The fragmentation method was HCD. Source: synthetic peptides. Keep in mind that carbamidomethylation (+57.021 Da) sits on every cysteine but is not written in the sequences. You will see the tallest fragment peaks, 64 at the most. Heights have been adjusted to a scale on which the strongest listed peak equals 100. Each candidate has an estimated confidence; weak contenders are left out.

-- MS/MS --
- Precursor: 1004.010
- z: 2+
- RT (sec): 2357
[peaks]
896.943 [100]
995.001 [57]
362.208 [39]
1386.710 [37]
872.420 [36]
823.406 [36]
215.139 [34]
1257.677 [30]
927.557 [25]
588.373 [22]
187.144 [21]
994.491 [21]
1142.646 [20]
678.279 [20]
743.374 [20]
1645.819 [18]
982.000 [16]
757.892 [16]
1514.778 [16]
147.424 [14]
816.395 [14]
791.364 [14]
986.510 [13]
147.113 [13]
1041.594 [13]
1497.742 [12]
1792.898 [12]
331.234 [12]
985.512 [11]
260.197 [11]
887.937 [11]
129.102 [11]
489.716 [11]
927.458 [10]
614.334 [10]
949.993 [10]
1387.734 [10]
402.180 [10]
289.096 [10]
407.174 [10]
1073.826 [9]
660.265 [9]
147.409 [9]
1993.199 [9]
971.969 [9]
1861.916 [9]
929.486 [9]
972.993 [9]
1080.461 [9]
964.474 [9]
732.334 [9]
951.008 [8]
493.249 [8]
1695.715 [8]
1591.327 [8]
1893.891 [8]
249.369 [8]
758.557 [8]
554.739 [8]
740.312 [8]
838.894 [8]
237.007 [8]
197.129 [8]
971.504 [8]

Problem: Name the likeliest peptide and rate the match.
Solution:
1. TIFMQEDTNPLEKEALK (prob. 0.99)

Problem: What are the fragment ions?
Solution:
896.943	y15++
995.001	prec-H2O++
362.208	b3
1386.710	y12
823.406	y14++
215.139	b2
1257.677	y11
927.557	y8
588.373	y5
187.144	a2
1142.646	y10
1645.819	y14
757.892	y13++
1514.778	y13
147.113	y1
1041.594	y9
1497.742	y13-NH3
1792.898	y15
331.234	y3
260.197	y2
887.937	y15-H2O++
129.102	y1-H2O
407.174	internal FMQ
1080.461	b9
732.334	b6-H2O
493.249	b4
838.894	b14++
197.129	b2-H2O

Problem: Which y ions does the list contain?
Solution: y1, y2, y3, y5, y8, y9, y10, y11, y12, y13, y14 and y15.